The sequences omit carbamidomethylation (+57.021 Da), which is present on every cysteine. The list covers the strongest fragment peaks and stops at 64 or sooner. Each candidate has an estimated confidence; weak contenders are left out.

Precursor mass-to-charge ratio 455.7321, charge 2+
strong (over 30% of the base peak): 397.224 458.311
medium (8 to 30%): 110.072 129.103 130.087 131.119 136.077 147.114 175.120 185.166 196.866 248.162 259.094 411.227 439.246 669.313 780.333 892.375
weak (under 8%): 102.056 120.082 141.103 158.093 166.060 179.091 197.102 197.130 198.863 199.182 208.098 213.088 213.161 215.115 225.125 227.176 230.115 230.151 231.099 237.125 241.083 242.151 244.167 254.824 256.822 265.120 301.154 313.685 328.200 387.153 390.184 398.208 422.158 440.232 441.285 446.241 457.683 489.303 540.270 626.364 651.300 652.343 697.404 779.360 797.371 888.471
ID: LQEEYTK (0.99)
Formula: C40H63N9O15; Theoretical neutral mass: 909.4444 Da; Intensity explained: 29%; Backbone bonds with an ion: 6 of 6; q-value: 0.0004; Observed mass: 909.450 Da; Residues the ladder does not order: none
Matched peaks:
129.103,y1-H2O
136.077,Y immonium
248.162,y2
669.313,y5
147.114,y1
130.087,y1-NH3
411.227,y3
797.371,y6
242.151,b2
651.300,y5-H2O
225.125,b2-NH3
230.151,y2-H2O
102.056,E immonium
390.184,y6-H2O^2+
540.270,y4
779.360,y6-H2O
387.153,internal-QEE
422.158,internal-EEY

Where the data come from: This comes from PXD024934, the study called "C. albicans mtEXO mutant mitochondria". The specimen is from Candida albicans. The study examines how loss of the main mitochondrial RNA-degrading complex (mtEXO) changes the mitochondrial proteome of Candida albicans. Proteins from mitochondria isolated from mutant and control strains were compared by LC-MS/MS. Conditions of this sample: material: isolated mitochondria; extract: FASP trypsin digest. Protease used: trypsin. Recorded with HCD fragmentation (instrument: LTQ Orbitrap Elite).